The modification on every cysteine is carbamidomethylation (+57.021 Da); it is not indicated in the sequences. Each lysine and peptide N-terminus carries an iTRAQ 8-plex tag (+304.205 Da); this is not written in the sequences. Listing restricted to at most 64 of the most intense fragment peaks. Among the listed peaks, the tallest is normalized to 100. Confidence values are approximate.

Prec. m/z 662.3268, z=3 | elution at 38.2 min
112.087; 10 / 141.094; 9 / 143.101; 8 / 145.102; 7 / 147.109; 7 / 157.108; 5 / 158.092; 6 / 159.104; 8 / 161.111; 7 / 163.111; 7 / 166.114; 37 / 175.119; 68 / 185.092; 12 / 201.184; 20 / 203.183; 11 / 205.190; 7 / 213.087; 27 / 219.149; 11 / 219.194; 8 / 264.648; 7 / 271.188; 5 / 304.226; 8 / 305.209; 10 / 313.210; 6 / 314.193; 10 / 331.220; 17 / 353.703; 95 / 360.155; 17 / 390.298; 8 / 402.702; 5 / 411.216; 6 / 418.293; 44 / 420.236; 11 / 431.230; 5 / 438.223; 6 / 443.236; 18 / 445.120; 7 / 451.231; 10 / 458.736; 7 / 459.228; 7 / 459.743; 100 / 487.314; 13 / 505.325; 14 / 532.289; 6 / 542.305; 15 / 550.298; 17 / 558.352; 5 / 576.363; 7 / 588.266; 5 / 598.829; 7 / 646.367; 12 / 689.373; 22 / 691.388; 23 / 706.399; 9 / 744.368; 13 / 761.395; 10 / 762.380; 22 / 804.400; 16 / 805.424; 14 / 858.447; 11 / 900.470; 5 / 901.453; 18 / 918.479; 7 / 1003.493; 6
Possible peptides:
  LSADNM(ox)DPDFVERR	0.99
Calculated mass: 1983.9627 Da; Backbone bonds with an ion: 9 of 13; Neutral mass: 1983.959 Da; Residues the ladder does not order: N5-D7, F10-E12
Annotation: immonium R-17 = 112.087 | y1-18 = 157.108 | y1-17 = 158.092 | y2^2+ = 166.114 | y1 = 175.119 | int(DP-28) = 185.092 | int(DP) = 213.087 | whole tag = 305.209 | y2-18 = 313.210 | y2-17 = 314.193 | y2 = 331.220 | y5^2+ = 353.703 | int(PDF) = 360.155 | a1 = 390.298 | y6-17^2+ = 402.702 | y6^2+ = 411.216 | b1 = 418.293 | y3-17 = 443.236 | y7-17^2+ = 451.231 | int(PDFV) = 459.228 | y7^2+ = 459.743 | b2-18 = 487.314 | b2 = 505.325 | int(FVER) = 532.289 | y4-17 = 542.305 | b3-18 = 558.352 | b3 = 576.363 | int(PDFVE) = 588.266 | y5-17 = 689.373 | b4 = 691.388 | y5 = 706.399 | int(PDFVER) = 744.368 | y6-17 = 804.400 | y7-18 = 900.470 | y7-17 = 901.453 | y7 = 918.479 | b7-64 = 1003.493

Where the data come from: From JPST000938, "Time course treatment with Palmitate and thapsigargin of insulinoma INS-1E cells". Organism(s): Rattus rattus. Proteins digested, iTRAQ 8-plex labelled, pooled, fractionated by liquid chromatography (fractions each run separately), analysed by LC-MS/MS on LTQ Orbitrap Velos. Sample conditions: material: INS-1E insulinoma cells; strain: INS-1E. The peptides result from digestion with trypsin. The instrument was LTQ Orbitrap Velos, and the fragmentation method was HCD.